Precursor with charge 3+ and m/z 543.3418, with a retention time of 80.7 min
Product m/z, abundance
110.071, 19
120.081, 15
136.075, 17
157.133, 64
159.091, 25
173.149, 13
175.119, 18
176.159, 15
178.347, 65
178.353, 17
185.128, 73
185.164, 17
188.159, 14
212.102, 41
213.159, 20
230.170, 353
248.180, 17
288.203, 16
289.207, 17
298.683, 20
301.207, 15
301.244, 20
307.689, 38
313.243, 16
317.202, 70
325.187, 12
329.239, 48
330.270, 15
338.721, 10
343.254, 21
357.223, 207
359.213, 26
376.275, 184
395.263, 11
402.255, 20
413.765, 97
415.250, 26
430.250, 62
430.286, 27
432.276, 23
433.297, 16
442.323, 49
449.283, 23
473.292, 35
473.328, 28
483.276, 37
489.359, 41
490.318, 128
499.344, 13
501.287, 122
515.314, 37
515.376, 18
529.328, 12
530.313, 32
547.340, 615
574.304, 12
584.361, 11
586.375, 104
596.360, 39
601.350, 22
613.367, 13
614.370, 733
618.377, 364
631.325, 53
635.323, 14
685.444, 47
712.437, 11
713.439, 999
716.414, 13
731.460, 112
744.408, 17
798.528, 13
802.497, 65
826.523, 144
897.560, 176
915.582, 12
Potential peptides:
1. (+229.16)-SPSIVIALAGNK(+229.16) (prob. 0.99)
Mods: a TMT 6/10/11-plex tag on the N-terminus and a TMT 6/10/11-plex tag on K12
Calculated mass: 1627.0074 Da
Cleavages seen: 10 of 11
Precursor neutral mass: 1627.004 Da
Specificity: one end was not made by the enzyme
Residues the ladder does not order: P2-S3
Annotated peaks:
m/z 713.439: b5+
m/z 614.370: b4+
m/z 547.340: y3+
m/z 618.377: y4+
m/z 230.170: cleaved tag
m/z 376.275: y1+
m/z 897.560: b7+
m/z 826.523: b6+
m/z 490.318: y2+
m/z 501.287: b3+
m/z 731.460: y5+
m/z 586.375: a4+
m/z 185.128: internal IA
m/z 317.202: b1+
m/z 802.497: y6+
m/z 157.133: internal IA-CO
m/z 685.444: a5+
m/z 596.360: b4-H2O+
m/z 483.276: b3-H2O+
m/z 473.292: a3+
m/z 530.313: y3-NH3+
m/z 601.350: y4-NH3+
m/z 213.159: internal IV
m/z 289.207: a1+
m/z 185.164: internal IV-CO
m/z 798.528: a6+
m/z 529.328: y3-H2O+
m/z 915.582: y7+

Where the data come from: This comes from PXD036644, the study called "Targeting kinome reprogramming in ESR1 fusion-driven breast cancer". Species listed for the study: Homo sapiens and Mus musculus. Recorded for this sample: material: patient-derived xenograft tumor; clinical group: ER-positive breast cancer; fraction: 05. The protein sample was treated with trypsin for digestion. Fragmentation by HCD; spectra measured on LTQ Orbitrap.